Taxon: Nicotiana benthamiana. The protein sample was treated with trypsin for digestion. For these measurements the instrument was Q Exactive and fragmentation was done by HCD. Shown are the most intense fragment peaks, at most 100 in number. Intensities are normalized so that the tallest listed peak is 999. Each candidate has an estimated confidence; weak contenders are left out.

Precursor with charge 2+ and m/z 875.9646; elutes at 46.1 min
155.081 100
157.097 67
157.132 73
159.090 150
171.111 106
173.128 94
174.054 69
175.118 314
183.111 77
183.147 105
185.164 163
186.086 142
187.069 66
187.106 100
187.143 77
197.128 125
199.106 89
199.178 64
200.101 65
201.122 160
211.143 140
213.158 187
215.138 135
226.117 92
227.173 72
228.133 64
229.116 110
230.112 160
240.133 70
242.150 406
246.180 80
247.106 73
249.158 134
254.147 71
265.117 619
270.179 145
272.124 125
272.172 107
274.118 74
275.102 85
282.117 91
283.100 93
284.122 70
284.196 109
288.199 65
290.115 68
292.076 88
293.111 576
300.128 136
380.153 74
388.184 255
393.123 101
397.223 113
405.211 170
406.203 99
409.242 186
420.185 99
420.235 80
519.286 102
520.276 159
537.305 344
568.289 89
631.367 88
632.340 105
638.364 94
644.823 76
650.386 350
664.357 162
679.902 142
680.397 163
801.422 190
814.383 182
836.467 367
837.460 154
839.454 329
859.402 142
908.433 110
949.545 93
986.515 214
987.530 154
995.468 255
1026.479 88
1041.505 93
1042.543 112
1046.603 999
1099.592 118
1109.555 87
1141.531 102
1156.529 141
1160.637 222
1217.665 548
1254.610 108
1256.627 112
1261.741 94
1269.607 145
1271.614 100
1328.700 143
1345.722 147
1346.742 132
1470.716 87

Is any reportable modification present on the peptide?
The answer is no.

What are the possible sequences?
EYLQGNPLWIQYVK
P(correct): 0.99

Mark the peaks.
y8 1046.60
a2 265.12
b2 293.11
y10 1217.67
y6 836.47
y5 650.39
y4 537.31
b3-H2O 388.18
y9 1160.64
int PLWIQY 801.42
y3 409.24
int YLQ 405.21
y4-NH3 520.28
Imm-W 159.09
y11 1345.72
y11-NH3 1328.70
int QGN 300.13
int PLW 397.22
b3 406.20
int PLWIQ 638.36
y7 949.55
b2-H2O 275.10
y2 246.18

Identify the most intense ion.
Ion: y8. m/z: 1046.603. Corresponds to the last 8 residues (PLWIQYVK), charge 1+.

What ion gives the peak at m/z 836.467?
That's y6 at m/z 836.467, in other words the last 6 residues (WIQYVK), charge 1+.

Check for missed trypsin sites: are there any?
There are none.

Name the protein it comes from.
Small ribosomal subunit protein uS9c (LOC104243887, A0A1U7XZR3, Nicotiana sylvestris), residues 113 to 126; the same sequence is also encoded elsewhere (other genes: 1).